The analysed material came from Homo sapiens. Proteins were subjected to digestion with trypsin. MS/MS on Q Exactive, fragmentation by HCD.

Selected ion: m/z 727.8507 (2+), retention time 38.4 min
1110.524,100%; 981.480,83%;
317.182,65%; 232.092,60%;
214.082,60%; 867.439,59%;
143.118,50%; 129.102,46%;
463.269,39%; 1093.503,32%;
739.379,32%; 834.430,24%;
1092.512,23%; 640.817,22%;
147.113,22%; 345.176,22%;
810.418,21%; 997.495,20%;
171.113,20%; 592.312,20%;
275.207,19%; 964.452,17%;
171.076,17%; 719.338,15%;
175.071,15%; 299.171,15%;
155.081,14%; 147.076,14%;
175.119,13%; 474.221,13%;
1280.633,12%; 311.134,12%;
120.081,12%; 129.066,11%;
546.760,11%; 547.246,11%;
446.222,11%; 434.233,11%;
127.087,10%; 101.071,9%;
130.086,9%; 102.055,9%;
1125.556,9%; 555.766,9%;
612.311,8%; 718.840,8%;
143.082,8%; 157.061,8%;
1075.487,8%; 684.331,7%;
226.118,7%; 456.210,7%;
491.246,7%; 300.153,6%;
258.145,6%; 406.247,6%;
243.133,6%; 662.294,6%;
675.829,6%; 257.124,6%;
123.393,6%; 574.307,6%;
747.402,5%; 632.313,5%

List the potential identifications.
  SSGIENGAFQ(deam)GMKK - 0.99

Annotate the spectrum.
* 1110.524 = y10
* 981.480 = y9
* 317.182 = a4
* 232.092 = b3
* 214.082 = b3-H2O
* 867.439 = y8
* 143.118 = int GI-CO
* 129.102 = y1-H2O
* 463.269 = y4
* 1093.503 = y10-NH3
* 739.379 = y6
* 1092.512 = y10-H2O
* 640.817 = y12^2
* 147.113 = y1
* 345.176 = b4
* 810.418 = y7
* 171.113 = int GI
* 592.312 = y5
* 275.207 = y2
* 964.452 = y9-NH3
* 719.338 = p-NH3^2
* 175.071 = b2
* 147.076 = a2
* 474.221 = b5
* 1280.633 = y12
* 120.081 = imm F
* 129.066 = int GA
* 546.760 = y10-H2O^2
* 446.222 = a5
* 101.071 = int GA-CO
* 130.086 = y1-NH3
* 102.055 = imm E
* 555.766 = y10^2
* 612.311 = y11^2
* 718.840 = p-H2O^2
* 157.061 = b2-H2O
* 684.331 = y13^2
* 456.210 = b5-H2O
* 491.246 = y9^2
* 300.153 = int GIE
* 258.145 = int SGI
* 406.247 = y3
* 243.133 = int IE

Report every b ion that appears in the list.
b2, b3, b4 and b5.

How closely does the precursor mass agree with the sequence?
The error is -0.2 ppm relative to the theoretical m/z of 727.8508.

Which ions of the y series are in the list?
y1, y2, y3, y4, y5, y6, y7, y8, y9, y10, y11, y12 and y13.